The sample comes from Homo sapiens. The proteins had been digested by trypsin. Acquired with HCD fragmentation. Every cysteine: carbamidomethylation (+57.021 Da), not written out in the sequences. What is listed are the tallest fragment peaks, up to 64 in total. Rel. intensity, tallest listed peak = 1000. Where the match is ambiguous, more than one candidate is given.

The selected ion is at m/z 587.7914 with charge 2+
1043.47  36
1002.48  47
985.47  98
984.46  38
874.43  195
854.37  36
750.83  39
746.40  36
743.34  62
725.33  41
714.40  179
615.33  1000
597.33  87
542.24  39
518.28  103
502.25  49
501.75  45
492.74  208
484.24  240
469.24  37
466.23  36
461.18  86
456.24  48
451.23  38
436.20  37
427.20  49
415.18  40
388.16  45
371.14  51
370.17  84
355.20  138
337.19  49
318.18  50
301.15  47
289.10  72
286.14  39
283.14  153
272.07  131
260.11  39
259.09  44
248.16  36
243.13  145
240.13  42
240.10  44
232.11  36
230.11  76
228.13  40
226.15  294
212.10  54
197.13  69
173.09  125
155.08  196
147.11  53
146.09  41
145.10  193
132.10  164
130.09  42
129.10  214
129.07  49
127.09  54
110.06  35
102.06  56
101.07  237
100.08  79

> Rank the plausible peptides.
ATQCVPKEEI
Est. probability: 99%

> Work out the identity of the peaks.
615.33 -> y5, 226.15 -> int. PK, 484.24 -> int. PKEE, 101.07 -> imm Q, 492.74 -> y8-H2O++, 155.08 -> b2-H2O, 874.43 -> y7, 145.10 -> a2, 714.40 -> y6, 132.10 -> y1, 283.14 -> b3-H2O, 243.13 -> y2-H2O, 355.20 -> int. PKE, 173.09 -> b2, 518.28 -> y4, 985.47 -> y8-NH3, 461.18 -> b4, 230.11 -> int. TQ, 289.10 -> int. QC, 197.13 -> int. VP, 102.06 -> imm E, 212.10 -> int. TQ-H2O, 337.19 -> int. PKE-H2O, 301.15 -> b3, 1002.48 -> y8, 501.75 -> y8++, 388.16 -> int. QCV, 259.09 -> int. EE, 542.24 -> b5-H2O, 260.11 -> int. CV, 232.11 -> int. CV-CO, 1043.47 -> b9

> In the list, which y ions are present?
y1, y4, y5, y6, y7 and y8.

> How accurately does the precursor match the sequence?
Error -1.5 ppm vs. calculated m/z 587.7923.

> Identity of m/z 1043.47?
You are looking at b9 at m/z 1043.47, which corresponds to the first 9 residues (ATQCVPKEE), charge 1+.

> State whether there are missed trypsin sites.
The sequence shows 1: after K7.